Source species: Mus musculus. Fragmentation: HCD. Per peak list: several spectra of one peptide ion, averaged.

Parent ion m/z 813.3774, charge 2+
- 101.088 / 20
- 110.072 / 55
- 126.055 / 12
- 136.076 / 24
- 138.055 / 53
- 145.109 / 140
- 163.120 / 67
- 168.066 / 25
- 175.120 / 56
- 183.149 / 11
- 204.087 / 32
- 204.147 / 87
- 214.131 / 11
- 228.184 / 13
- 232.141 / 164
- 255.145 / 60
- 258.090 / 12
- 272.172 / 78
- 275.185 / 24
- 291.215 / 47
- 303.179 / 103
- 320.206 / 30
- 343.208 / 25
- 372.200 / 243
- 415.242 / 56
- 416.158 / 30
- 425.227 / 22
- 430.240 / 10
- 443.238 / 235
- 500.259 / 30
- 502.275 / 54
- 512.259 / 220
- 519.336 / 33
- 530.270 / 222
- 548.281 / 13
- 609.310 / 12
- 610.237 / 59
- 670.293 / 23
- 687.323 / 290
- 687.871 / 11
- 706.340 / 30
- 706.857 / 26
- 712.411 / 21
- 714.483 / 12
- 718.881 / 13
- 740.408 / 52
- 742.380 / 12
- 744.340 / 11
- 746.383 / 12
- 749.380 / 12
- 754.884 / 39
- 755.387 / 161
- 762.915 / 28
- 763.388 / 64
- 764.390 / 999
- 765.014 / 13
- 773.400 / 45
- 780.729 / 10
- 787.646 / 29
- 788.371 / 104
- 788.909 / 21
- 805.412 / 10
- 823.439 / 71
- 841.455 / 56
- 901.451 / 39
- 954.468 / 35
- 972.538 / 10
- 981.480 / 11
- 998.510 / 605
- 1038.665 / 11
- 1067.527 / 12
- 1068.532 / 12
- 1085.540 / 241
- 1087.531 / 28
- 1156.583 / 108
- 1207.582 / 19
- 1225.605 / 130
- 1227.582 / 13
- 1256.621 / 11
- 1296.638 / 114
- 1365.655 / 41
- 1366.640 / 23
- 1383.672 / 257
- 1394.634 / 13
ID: [iTRAQ4plex]-SAS[Phospho]ASPLTPC[Carbamidomethyl]SAPR
ID confidence: 0.99
Molecular formula: C61[13C]3H109N19[15N]O25PS
Monoisotopic mass: 1624.7402 Da
Intensity explained: 69%
Matched peaks: 145.109 -> intact tag, 175.120 -> y1, 204.147 -> a1, 232.141 -> b1, 255.145 -> y2-NH3, 258.090 -> internal-PC[Carbamidomethyl], 272.172 -> y2, 275.185 -> a2, 303.179 -> b2, 343.208 -> y3, 372.200 -> b3-H3PO4, 416.158 -> internal-PC[Carbamidomethyl]SA, 430.240 -> y4, 443.238 -> b4-H3PO4, 530.270 -> b5-H3PO4, 610.237 -> b5-H2O, 670.293 -> y6-NH3, 687.323 -> y6, 740.408 -> b7-H3PO4, 764.390 -> precursor-H3PO4(2+), 788.371 -> y7, 841.455 -> b8-H3PO4, 901.451 -> y8, 981.480 -> y9-NH3, 998.510 -> y9, 1067.527 -> y10-H2O, 1068.532 -> y10-H2O iso1, 1085.540 -> y10, 1156.583 -> y11, 1225.605 -> y12-H3PO4, 1256.621 -> b12-H3PO4, 1296.638 -> y13-H3PO4